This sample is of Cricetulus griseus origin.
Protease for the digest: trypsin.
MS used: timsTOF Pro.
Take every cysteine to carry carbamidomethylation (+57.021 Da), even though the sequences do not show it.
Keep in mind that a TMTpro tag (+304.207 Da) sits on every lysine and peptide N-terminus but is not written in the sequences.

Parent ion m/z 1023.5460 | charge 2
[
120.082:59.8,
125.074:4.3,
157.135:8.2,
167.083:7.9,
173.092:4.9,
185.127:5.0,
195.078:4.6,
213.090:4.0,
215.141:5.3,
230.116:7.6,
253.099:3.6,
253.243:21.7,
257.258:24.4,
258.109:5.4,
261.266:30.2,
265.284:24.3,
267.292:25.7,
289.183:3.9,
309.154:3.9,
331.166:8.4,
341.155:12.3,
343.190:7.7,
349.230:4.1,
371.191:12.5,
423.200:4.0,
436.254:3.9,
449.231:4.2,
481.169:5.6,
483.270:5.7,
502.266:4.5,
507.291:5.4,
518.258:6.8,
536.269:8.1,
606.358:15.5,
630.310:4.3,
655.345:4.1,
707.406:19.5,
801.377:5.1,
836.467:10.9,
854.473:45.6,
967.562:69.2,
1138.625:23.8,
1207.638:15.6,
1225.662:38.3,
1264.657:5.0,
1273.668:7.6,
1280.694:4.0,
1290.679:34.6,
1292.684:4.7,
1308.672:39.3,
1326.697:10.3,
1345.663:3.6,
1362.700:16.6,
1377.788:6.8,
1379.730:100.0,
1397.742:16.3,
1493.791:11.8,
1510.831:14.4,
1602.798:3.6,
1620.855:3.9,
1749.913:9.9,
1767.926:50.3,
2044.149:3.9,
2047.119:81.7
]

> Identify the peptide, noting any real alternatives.
MAVTFIGNSTAIQELF
Probability correct: 0.99

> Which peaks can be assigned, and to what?
1379.73 [b11-H2O]; 967.56 [b6]; 120.08 [imm(F)]; 1767.93 [b14]; 854.47 [b5]; 1225.66 [b9]; 1138.63 [b8]; 707.41 [b4]; 1397.74 [b11]; 1207.64 [b9-H2O]; 606.36 [b3]; 1510.83 [b12]; 371.19 [IQE internal]; 1493.79 [b12-NH3]; 836.47 [b5-H2O]; 1326.70 [b10]; 1749.91 [b14-H2O]; 157.14 [AI-CO internal]; 536.27 [y4]; 518.26 [y4-H2O]; 507.29 [b2]; 258.11 [QE internal]; 185.13 [AI internal]; 173.09 [TA internal]; 1620.86 [b13-H2O]; 436.25 [b1]

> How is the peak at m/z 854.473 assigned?
m/z 854.473, ion b5, the first 5 residues (MAVTF), charge 1+.